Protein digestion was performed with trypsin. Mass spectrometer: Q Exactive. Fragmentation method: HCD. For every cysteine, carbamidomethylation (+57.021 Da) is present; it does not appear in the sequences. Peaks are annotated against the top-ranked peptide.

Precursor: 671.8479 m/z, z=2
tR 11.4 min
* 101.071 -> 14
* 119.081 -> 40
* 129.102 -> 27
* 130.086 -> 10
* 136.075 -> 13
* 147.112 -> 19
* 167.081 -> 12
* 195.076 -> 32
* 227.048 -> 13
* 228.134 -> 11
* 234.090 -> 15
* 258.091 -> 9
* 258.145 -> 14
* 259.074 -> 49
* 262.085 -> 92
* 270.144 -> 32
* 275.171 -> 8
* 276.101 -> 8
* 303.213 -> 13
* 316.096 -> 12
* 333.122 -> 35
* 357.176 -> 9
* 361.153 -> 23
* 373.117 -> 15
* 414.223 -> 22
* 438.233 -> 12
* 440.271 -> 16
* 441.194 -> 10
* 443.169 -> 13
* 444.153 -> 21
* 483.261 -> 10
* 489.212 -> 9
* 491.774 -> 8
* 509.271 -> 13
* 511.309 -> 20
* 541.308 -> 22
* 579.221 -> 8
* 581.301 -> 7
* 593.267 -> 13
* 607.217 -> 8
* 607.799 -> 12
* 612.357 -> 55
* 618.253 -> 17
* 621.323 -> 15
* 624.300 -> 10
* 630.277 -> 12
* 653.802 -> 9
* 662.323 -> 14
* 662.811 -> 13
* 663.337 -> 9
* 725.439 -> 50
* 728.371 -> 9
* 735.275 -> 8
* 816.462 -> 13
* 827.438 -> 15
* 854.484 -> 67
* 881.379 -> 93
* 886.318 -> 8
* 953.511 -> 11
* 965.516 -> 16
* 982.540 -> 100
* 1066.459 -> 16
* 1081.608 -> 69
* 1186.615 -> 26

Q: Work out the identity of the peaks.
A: y1 +K (147.112), y2 +R (303.213), y3 +H (440.271), y4 +A (511.309), y5 +T (612.357), y6 +I (725.439), y7 +E (854.484), y8 +Q (982.540), y8^2 (491.774), y9 +V (1081.608), y9^2 (541.308), y10^2 +C (621.323), b2 +TC (262.085), b3 +V (361.153), b4 +Q (489.212), b5 +E (618.253), y1-H2O (129.102), y1-NH3 (130.086), y8-NH3 (965.516), y8-NH3^2 (483.261), a2 (234.090), precursor-NH3^2 (663.337), internal VQ (228.134), internal VQE (357.176), Imm-Q (101.071)

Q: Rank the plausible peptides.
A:
1) TCVQEITAHRK, 99%

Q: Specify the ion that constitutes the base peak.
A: For m/z 982.540, the assignment is y8: the last 8 residues (QEITAHRK), charge 1+.

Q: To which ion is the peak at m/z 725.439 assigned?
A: The peak at m/z 725.439 is assigned to y6, which represents the last 6 residues (ITAHRK), charge 1+.